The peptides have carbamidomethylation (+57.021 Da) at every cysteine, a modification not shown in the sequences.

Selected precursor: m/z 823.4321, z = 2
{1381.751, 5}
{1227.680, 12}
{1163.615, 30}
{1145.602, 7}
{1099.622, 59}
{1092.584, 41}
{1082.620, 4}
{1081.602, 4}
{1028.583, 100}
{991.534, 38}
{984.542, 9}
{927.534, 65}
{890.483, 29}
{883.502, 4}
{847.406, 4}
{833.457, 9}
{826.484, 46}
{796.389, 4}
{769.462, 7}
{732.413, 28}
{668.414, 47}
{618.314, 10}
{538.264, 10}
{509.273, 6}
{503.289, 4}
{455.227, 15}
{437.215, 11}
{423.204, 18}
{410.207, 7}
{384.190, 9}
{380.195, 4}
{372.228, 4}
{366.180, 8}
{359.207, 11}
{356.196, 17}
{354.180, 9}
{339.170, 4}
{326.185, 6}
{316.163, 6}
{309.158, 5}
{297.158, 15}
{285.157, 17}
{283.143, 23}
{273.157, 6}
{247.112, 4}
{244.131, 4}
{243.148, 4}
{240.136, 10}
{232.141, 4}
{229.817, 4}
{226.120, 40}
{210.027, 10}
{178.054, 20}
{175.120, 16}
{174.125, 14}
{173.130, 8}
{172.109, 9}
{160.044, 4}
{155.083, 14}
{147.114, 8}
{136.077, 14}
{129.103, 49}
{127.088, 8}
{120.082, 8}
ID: VTGPQATTGTPLVTM[Oxidation]R, 99%
Chemical formula: C69H120N20O24S | Calculated monoisotopic mass: 1644.8505 Da | Bond coverage: 8 of 15 | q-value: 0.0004 | Taxon: Homo sapiens | Precursor neutral mass: 1644.850 Da | Residues the ladder does not order: V1-Q5, P11-V13, T14-M15
Peaks accounted for:
- 175.120: y1
- 423.204: y3
- 732.413: y6
- 833.457: y7
- 890.483: y8
- 991.534: y9
- 1092.584: y10
- 1163.615: y11
- 359.207: y3-64
- 668.414: y6-64
- 769.462: y7-64
- 826.484: y8-64
- 927.534: y9-64
- 1028.583: y10-64
- 1099.622: y11-64
- 1145.602: y11-18
- 1227.680: y12-64
- 1381.751: y14-64
- 240.136: b3-18
- 796.389: b9-17
- 173.130: a2
- 283.143: internal GPQ
- 297.158: internal PQA
- 354.180: internal GPQA
- 384.190: internal TGPQ

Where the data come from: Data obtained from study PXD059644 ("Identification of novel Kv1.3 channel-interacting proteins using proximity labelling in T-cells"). The sample was taken from Homo sapiens. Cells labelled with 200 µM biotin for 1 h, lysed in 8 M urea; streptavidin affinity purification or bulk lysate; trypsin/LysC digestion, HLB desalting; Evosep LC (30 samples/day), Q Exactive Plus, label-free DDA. Conditions of this sample: strain: Jurkat clone E6-1; material: cells; medium: RPMI-1640 with 10% FBS. Proteolysis was carried out with trypsin. The software merged each recognised isotope cluster into one peak at charge 1.